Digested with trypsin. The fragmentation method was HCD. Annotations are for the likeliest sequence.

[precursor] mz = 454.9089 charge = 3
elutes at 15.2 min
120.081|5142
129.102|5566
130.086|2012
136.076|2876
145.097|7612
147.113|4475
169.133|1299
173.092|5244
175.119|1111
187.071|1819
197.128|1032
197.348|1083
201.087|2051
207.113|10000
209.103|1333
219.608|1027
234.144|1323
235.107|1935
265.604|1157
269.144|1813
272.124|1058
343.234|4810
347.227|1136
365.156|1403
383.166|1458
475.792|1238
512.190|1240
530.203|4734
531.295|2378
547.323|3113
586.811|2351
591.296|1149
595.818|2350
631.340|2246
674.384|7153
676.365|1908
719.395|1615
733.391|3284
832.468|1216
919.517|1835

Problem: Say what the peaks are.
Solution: 147.11: y(1); 234.14: y(2); 347.23: y(3); 591.30: y(5); 719.40: y(6); 832.47: y(7); 919.52: y(8); 531.30: y(10)++; 595.82: y(11)++; 631.34: y(12)++; 173.09: b(2); 129.10: y(1)-H2O; 130.09: y(1)-NH3; 586.81: y(11)-H2O++; 145.10: a(2); 272.12: internal-AEA

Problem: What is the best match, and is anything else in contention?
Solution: TAEAASLKEDLSK, 99%
Probably co-isolated: AHSSM(ox)VGEGFPVK [z=3] - 209.10: b(2); 343.23: y(3); 383.17: b(4); 530.20: b(5); 547.32: y(5); 676.37: y(6); 733.39: y(7)